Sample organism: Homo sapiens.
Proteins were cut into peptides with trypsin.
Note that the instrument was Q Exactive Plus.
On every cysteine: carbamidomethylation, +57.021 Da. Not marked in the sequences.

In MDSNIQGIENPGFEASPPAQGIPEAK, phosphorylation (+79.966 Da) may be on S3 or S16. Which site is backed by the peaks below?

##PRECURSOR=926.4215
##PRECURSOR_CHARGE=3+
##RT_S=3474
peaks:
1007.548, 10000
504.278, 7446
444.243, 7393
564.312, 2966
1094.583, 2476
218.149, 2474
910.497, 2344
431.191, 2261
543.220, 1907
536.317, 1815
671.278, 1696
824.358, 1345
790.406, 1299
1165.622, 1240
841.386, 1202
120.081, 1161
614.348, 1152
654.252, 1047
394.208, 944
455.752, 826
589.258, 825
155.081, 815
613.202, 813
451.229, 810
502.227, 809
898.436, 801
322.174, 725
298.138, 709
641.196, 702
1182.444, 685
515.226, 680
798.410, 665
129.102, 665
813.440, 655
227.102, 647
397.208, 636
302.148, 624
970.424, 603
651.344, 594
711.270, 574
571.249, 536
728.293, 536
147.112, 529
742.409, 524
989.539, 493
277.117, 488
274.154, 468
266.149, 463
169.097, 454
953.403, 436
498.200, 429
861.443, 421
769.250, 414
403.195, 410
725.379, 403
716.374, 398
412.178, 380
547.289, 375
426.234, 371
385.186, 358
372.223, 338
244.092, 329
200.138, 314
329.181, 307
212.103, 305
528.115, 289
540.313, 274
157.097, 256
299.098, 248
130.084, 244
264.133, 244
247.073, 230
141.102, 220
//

On the basis of b5 at 641.196, y11 at 1094.583 and y12 at 1165.622, the site that fits is S3, not S16. The modified residue is S3: MDS(ph)NIQGIENPGFEASPPAQGIPEAK.

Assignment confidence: 0.99
Fragment ions: y1 at 147.112; y2 at 218.149; y4 at 444.243; y6 at 614.348; y7 at 742.409; y8 at 813.440; y9 at 910.497; y9^2 at 455.752; y10 at 1007.548; y10^2 at 504.278; y11 at 1094.583; y12 at 1165.622; y16^2 at 798.410; b2 at 247.073; b4 at 528.115; b5 at 641.196; b6 at 769.250; b10 at 1182.444; y1-H2O at 129.102; y1-NH3 at 130.084; y2-H2O at 200.138; y3-H2O at 329.181; y4-H2O at 426.234; y7-NH3 at 725.379; y10-H2O at 989.539; b5-H3PO4 at 543.220; b6-H3PO4 at 671.278; b7-H3PO4 at 728.293; b8-H3PO4 at 841.386; b9-H3PO4 at 970.424; a5 at 613.202; PA-CO internal at 141.102; PG internal at 155.081; PA internal at 169.097; NP internal at 212.103; PE internal at 227.102; EN internal at 244.092; PPA internal at 266.149; FE internal at 277.117; PEA internal at 298.138; PGF internal at 302.148; PPAQ internal at 394.208; GIPE internal at 397.208; PGFE internal at 431.191; PPAQG internal at 451.229; PGFEA internal at 502.227; PPAQGI internal at 564.312; PGFEAS internal at 589.258; imm F at 120.081